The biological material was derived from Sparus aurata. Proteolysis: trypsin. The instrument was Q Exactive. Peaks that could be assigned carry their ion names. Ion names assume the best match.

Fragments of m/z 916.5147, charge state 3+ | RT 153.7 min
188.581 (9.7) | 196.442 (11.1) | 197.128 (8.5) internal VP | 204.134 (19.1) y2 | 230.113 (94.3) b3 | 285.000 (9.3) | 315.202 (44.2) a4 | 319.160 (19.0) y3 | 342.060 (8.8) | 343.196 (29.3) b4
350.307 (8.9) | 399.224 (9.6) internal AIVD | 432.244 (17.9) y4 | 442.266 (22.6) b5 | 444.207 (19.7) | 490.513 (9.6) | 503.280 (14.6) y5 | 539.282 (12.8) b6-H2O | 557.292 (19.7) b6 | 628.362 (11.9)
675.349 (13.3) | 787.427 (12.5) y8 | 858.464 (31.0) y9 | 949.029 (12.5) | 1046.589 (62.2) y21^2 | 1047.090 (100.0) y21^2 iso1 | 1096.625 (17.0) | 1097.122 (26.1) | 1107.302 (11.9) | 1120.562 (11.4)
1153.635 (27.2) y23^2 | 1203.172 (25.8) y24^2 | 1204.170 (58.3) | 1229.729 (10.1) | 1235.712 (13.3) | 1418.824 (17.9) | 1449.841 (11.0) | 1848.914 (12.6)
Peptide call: TGAIVDVPVGVELLGRVVDALGNAIDGK
Probability correct: 90%
Mods: none; Formula: C121H207N33O39; Calculated mass: 2746.5229 Da; Precursor mass error: -0.2 ppm; Bond coverage: 11 of 27; Protein: ATP synthase subunit alpha (ATP5F1A, A0A671UWY1); Precursor neutral mass: 2746.522 Da; Order not shown by the fragments: T1-A3, P8-D19, L21-N23, G27-K28